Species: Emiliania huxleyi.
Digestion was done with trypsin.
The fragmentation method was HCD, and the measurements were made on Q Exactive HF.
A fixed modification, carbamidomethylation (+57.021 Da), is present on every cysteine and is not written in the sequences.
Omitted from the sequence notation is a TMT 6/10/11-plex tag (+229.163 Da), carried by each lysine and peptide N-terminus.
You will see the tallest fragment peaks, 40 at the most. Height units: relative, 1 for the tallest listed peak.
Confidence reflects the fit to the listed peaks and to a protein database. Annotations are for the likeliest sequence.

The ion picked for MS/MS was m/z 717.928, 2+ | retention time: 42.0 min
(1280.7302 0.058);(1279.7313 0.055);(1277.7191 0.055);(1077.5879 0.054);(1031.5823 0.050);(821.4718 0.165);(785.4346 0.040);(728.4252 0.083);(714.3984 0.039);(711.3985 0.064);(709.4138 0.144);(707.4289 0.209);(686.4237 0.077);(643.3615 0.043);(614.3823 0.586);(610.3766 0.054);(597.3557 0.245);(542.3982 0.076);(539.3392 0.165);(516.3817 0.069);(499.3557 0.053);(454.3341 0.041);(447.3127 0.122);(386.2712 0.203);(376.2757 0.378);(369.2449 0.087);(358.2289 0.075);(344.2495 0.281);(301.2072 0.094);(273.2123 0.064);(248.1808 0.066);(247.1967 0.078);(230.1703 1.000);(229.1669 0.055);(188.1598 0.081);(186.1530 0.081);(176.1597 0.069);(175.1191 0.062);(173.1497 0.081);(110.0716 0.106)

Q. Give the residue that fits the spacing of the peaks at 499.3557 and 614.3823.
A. The observed gap, 115.0266, agrees with the residue mass of aspartate (D), 115.0269.

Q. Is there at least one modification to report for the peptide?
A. No, none to report.

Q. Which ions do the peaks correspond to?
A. 230.1703 -> intact tag; 376.2757 -> y1; 386.2712 -> b1; 499.3557 -> b2; 539.3392 -> y2; 597.3557 -> b3-NH3; 610.3766 -> y3; 614.3823 -> b3; 707.4289 -> y4; 709.4138 -> parent-NH3 2+; 711.3985 -> b4-NH3; 728.4252 -> b4; 821.4718 -> y5

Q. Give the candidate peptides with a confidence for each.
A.
* RIDNPAYK - near certain, 99%

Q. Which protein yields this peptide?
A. Calreticulin (CRT-1, R1D6Y1), residues 280 to 287; the same sequence is also encoded elsewhere (other genes: 1).

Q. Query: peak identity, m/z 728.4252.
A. At m/z 728.4252 the ion is b4, which denotes the first 4 residues (RIDN), charge 1+.

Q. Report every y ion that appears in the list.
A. y1, y2, y3, y4 and y5.